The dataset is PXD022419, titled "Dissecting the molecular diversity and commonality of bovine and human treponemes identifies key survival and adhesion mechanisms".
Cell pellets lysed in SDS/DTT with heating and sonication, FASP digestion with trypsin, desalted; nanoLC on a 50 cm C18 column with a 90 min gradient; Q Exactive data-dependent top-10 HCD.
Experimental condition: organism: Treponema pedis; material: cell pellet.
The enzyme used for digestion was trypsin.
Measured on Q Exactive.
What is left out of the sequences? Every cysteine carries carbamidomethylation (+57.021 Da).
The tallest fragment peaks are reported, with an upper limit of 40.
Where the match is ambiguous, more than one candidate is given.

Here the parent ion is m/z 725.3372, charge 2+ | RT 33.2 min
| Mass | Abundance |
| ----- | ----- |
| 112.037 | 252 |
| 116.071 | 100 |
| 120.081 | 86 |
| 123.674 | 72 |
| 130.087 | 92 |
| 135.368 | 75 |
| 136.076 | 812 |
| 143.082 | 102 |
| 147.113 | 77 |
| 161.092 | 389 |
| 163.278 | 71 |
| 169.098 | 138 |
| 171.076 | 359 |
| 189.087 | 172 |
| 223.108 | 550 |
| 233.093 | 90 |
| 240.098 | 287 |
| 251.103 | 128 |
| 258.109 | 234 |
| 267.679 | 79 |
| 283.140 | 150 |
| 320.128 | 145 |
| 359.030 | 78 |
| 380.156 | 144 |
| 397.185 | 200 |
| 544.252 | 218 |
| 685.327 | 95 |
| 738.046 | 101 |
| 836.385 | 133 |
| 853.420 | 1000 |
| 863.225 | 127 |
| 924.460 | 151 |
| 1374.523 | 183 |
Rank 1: TSSYSAPANNFYK, strong, 90%
Monoisotopic mass: 1448.6572 Da | Error: +1.8 ppm | Share of listed intensity explained: 74% | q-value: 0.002 | Protein match: Diguanylate cyclase (TPE_2599, S6A551)
Fragment ions:
  120.081 imm(F)
  130.087 y1-NH3
  136.076 imm(Y)
  147.113 y1
  161.092 a2
  169.098 AP internal
  171.076 b2-H2O
  189.087 b2
  223.108 SY-CO internal
  233.093 SY-H2O internal
  251.103 SY internal
  258.109 b3-H2O
  283.140 PAN internal
  397.185 PANN internal
  544.252 PANNF internal
  685.327 y5
  836.385 y7-NH3
  853.420 y7
  924.460 y8